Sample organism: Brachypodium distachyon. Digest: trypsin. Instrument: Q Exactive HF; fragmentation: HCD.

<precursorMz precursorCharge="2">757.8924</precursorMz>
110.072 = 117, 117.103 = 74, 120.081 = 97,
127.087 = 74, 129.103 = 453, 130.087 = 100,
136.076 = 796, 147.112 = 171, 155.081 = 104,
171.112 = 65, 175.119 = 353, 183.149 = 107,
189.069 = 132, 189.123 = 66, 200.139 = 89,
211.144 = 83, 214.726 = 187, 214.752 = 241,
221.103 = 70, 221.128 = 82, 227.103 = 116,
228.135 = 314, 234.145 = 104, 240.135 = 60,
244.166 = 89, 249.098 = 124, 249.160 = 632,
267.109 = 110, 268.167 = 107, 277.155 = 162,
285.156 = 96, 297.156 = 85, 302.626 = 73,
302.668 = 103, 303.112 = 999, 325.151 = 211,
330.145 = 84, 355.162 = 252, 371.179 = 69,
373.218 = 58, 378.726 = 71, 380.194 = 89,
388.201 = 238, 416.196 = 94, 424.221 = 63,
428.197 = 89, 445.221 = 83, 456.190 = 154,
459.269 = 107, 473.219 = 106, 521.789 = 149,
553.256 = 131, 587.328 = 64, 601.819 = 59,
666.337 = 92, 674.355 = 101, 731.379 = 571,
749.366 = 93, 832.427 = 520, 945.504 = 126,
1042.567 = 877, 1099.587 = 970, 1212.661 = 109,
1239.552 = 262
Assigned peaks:
b3 303.112
y11 1099.587
y10 1042.567
y7 731.379
y8 832.427
y1 175.119
NL internal 228.135
a4 388.201
b5-NH3 456.190
y10++ 521.789
b2 189.069
y9 945.504
y12 1212.661
LGP internal 268.167
PL-CO internal 183.149
y4 459.269
b5 473.219
GP internal 155.081
y6 674.355
GNL internal 285.156
b4 416.196
b7-NH3 666.337
NL-CO internal 200.139
PL internal 211.144
a5 445.221
GP-CO internal 127.087
LG internal 171.112
y5 587.328
Proposed peptide: MGNLGPLTGSQGQVR
Certainty: 0.99
Modifications: none; Elemental formula: C62H107N21O21S; Mass error: +2.1 ppm; Bonds covered: 11 of 14; Taxon: Brachypodium distachyon; Precursor neutral mass: 1513.770 Da; Order not shown by the fragments: M1-G2, G12-V14